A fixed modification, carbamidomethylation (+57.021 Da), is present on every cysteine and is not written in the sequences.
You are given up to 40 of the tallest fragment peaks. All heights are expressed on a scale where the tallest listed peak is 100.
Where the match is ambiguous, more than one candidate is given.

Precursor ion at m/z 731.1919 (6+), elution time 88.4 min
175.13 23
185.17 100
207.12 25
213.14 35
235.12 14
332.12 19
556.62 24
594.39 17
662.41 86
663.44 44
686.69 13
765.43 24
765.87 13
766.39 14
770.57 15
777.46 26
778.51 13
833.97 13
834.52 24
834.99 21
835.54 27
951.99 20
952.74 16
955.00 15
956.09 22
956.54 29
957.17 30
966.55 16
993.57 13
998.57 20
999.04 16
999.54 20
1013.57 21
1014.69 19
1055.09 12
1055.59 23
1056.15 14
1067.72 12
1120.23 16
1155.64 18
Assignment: VLDSFSNGVQHLDDLKGTFAELSELHCDKLHVDPENFR
Match probability: 0.90
Modified residues: only the fixed ones
Chemical formula: C192H293N53O63S
Explained intensity: 47%
Bonds covered: 10 of 37
Neutral mass: 4381.108 Da
Fragment assignments: y1 = 175.13; y5 = 662.41; y6 = 777.46; y8 = 1013.57; y12 2+ = 765.43; y13 2+ = 833.97; y16 2+ = 998.57; y17 2+ = 1055.09; y19 3+ = 770.57; b2 = 213.14; a2 = 185.17; y15 2+ or b18-H2O 2+ = 955.00; y5 13C = 663.44; y6 13C = 778.51

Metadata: Cleaved with trypsin. Method used for fragmentation: HCD. Fragment tolerance: 0.5 m/z.